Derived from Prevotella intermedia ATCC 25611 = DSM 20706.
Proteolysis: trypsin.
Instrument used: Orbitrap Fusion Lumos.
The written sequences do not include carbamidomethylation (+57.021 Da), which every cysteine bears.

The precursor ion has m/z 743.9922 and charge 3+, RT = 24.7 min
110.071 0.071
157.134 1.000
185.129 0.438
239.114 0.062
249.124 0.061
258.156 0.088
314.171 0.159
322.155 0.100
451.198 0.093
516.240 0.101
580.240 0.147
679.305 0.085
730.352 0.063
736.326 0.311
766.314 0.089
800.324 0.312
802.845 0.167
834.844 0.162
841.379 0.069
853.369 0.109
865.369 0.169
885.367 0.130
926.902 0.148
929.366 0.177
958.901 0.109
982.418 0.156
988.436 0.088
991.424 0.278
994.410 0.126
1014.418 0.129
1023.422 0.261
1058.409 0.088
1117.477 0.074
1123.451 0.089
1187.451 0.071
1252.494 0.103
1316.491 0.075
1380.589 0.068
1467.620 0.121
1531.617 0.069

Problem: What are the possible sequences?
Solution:
#1 AIEFTHSKEEEEGYEEM[Oxidation]R: 0.99

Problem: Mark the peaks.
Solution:
ion	m/z
y2	322.155
y3	451.198
y4	580.240
y6	800.324
y7	929.366
y8	1058.409
y9	1187.451
y10	1316.491
y12	1531.617
y12^2	766.314
y13^2	834.844
y14^2	885.367
y15^2	958.901
y16^2	1023.422
b2	185.129
b3	314.171
y2-CH4SO	258.156
y4-CH4SO	516.240
y5-CH4SO	679.305
y6-CH4SO	736.326
y7-CH4SO	865.369
y8-CH4SO	994.410
y9-CH4SO	1123.451
y10-CH4SO	1252.494
y11-CH4SO	1380.589
y12-CH4SO	1467.620
y13-CH4SO^2	802.845
y14-CH4SO^2	853.369
y15-CH4SO^2	926.902
y16-CH4SO^2	991.424
y16-H2O^2	1014.418
a2	157.134
TH internal	239.114
FT internal	249.124
imm H	110.071